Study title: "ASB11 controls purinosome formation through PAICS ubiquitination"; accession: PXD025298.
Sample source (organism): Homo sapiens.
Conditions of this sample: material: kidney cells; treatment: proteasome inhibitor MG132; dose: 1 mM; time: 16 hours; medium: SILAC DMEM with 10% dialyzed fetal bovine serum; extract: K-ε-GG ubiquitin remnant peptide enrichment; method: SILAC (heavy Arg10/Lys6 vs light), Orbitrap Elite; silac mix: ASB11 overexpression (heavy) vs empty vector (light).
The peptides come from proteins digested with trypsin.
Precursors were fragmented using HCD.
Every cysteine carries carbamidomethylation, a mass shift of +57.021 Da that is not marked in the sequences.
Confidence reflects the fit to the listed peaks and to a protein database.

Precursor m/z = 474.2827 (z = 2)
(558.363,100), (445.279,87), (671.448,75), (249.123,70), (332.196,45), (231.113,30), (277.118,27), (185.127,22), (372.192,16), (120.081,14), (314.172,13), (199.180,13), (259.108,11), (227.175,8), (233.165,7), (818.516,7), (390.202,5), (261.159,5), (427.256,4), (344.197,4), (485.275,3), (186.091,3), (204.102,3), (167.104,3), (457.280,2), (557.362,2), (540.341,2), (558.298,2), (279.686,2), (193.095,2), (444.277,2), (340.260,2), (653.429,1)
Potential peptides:
1) EFLLIFR(+10)	very high
PTMs: a heavy SILAC label on R7; Molecular formula: C41[13C]6H72N6[15N]4O10; Mass error: -0.7 ppm; Intensity explained: 88%; Backbone bonds with an ion: 6 of 6; Precursor neutral mass: 946.551 Da; Stretches of unproven order: none
Peaks accounted for:
ion	m/z
F immonium	120.081
y1	185.127
int LL-CO	199.180
int LL	227.175
int FL-CO	233.165
a2	249.123
b2-H2O	259.108
int FL	261.159
b2	277.118
y4++	279.686
y2	332.196
int LLI	340.260
b3-H2O	372.192
b3	390.202
y3	445.279
b4-H2O	485.275
y4	558.363
y5	671.448
y6	818.516